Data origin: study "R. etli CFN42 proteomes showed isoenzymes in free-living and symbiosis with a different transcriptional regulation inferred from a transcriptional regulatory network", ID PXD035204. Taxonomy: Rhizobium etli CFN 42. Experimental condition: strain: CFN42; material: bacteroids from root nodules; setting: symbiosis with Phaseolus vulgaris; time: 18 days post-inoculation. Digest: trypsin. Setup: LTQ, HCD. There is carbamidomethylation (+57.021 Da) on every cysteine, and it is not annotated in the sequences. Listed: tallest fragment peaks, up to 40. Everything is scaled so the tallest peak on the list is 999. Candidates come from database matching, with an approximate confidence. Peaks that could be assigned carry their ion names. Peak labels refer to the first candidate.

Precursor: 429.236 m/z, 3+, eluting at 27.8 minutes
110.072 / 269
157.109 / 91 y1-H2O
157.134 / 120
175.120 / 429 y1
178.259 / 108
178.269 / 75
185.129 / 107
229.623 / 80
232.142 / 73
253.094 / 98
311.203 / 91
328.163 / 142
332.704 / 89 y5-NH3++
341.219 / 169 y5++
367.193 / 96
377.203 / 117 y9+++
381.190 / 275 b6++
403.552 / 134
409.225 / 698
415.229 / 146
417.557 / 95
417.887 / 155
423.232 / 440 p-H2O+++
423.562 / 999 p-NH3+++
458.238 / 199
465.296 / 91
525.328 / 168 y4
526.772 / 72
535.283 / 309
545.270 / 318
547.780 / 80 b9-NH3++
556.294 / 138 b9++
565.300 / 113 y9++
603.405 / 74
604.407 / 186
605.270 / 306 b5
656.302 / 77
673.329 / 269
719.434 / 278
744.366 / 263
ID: REFGDRPPRR
Confidence: high
Alternatives: none found
Elemental formula: C54H88N22O15
Theoretical neutral mass: 1284.6800 Da
Matched intensity: 42%
Cleavages seen: 4 of 9
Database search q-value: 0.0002
Protein match: Small ribosomal subunit protein bS6 (rpsF, Q2KA93)
Organism: Rhizobium etli
Measured neutral mass: 1284.686 Da
Residues whose order the peaks leave open: E2-D5, P7-R9
Another precursor seems to contribute: IAQSPEGR/2 at m/z 429.23, with b2 185.129; y2 232.142; y4 458.238; y5 545.270; y6 673.329; y7 744.366